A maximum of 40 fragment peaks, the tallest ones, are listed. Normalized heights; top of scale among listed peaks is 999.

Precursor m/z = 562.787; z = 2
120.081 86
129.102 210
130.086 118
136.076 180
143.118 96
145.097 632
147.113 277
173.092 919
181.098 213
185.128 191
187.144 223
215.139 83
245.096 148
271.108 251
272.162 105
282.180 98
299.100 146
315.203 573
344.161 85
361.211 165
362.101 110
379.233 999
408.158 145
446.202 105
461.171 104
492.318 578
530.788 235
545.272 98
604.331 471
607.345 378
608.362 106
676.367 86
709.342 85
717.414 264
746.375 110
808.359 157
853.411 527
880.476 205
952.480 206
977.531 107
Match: M[Oxidation]PYISTTPAK, 0.99
Modifications: oxidation on M1; Molecular formula: C50H81N11O16S; Protein match: Integrin beta-1 (ITGB1, P05556); Protein positions: 193-202; Organism: Homo sapiens; Precursor neutral mass: 1123.559 Da; Cleavage: one end was not made by the enzyme; Order taken from the database: S5-T7, P8-A9
Peak labels:
120.081 86 unassigned
129.102 210 y1-18
130.086 118 y1-17
136.076 180 immonium Y
143.118 96 unassigned
145.097 632 unassigned
147.113 277 y1
173.092 919 unassigned
181.098 213 b2-64
185.128 191 unassigned
187.144 223 unassigned
215.139 83 unassigned
245.096 148 b2
271.108 251 unassigned
272.162 105 unassigned
282.180 98 unassigned
299.100 146 unassigned
315.203 573 y3
344.161 85 b3-64
361.211 165 unassigned
362.101 110 unassigned
379.233 999 unassigned
408.158 145 b3
446.202 105 unassigned
461.171 104 unassigned
492.318 578 unassigned
530.788 235 prec-64^2+
545.272 98 unassigned
604.331 471 y6
607.345 378 unassigned
608.362 106 unassigned
676.367 86 unassigned
709.342 85 unassigned
717.414 264 y7
746.375 110 b7-64
808.359 157 unassigned
853.411 527 unassigned
880.476 205 y8
952.480 206 unassigned
977.531 107 y9

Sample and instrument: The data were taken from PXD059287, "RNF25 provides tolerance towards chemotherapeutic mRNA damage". The sample was obtained from Homo sapiens. The digesting enzyme was trypsin. Mass spectrometer: Q Exactive Plus. Fragmentation method: HCD.